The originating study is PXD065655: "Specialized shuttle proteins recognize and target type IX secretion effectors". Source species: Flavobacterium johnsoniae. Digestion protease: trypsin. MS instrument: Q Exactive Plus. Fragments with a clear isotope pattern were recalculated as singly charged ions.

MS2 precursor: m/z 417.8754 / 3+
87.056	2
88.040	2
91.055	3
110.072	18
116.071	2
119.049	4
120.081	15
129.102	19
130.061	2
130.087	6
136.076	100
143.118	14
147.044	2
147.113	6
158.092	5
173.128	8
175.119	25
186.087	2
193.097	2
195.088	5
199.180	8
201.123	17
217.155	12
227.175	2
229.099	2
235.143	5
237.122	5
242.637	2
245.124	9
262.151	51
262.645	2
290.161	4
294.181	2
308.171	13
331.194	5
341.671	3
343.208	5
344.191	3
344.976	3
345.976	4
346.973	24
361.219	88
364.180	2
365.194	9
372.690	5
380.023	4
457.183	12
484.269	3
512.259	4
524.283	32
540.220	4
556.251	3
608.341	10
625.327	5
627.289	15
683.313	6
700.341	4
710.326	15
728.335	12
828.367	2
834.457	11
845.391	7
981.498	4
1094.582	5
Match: AVHGFDTYVSR
Estimated probability: 99%
Calculated monoisotopic mass: 1250.6044 Da
Explained intensity: 69%
Bonds covered: 8 of 10
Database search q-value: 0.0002
Protein's organism: Flavobacterium johnsoniae
Order taken from the database: A1-H3
Explained peaks:
88.040,immonium D
110.072,immonium H
120.081,immonium F
136.076,immonium Y
143.118,a2
158.092,y1-NH3
175.119,y1
195.088,internal HG
245.124,y2-NH3
262.151,y2
262.645,y4^2+
290.161,b3-H2O
308.171,b3
343.208,y3-H2O
344.191,y3-NH3
361.219,y3
365.194,b4
457.183,internal HGFD
484.269,a5
512.259,b5
524.283,y4
625.327,y5
627.289,b6
700.341,a7
710.326,b7-H2O
728.335,b7